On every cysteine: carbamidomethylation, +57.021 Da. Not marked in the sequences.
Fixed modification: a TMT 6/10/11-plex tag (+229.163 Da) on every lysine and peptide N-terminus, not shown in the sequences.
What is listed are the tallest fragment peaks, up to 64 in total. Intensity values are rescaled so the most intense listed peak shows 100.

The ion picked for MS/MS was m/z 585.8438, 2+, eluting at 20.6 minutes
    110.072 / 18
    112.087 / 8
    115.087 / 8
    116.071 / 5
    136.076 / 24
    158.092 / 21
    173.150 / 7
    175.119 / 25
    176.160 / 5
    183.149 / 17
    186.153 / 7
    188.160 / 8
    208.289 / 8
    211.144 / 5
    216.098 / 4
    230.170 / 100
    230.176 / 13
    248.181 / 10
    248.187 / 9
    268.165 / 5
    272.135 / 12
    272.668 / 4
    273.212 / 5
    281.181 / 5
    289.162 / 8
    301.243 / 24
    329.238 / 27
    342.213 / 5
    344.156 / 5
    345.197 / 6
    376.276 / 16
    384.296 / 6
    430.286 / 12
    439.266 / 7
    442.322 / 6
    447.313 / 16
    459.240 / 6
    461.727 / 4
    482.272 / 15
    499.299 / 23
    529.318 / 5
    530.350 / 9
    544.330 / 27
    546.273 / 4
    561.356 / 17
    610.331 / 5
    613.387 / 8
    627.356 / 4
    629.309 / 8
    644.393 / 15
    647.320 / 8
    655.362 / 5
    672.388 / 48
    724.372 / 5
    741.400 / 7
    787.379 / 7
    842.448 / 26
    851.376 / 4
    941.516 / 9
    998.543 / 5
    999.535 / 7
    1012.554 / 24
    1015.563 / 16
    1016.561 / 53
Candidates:
1. VTNQPIGGR (confidence 99%)
PTMs: only the fixed ones
Elemental formula: C47[13C]4H88N15[15N]O15
Calculated monoisotopic mass: 1169.6720 Da
Matched intensity: 51%
Backbone bonds with an ion: 6 of 8
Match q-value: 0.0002
Organism: Homo sapiens
Residues the ladder does not order: P5-I6
Peak identities:
immonium R-NH3: 112.087
y1-NH3: 158.092
y1: 175.119
tag ion: 230.170
int PIG: 268.165
y3-NH3: 272.135
y3: 289.162
a1: 301.243
b1: 329.238
int TNQ: 344.156
b2: 430.286
y5-NH3: 482.272
y5: 499.299
b3: 544.330
y6-NH3: 610.331
y6: 627.356
a4: 644.393
b4-NH3: 655.362
b4: 672.388
y7-NH3: 724.372
y7: 741.400
y8: 842.448

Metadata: Derived from Homo sapiens. Sample details: run type: fraction series; material: cells; fraction: 4. Digestion protease: trypsin. Peptides were fragmented with HCD and the spectra were recorded on Q Exactive HF.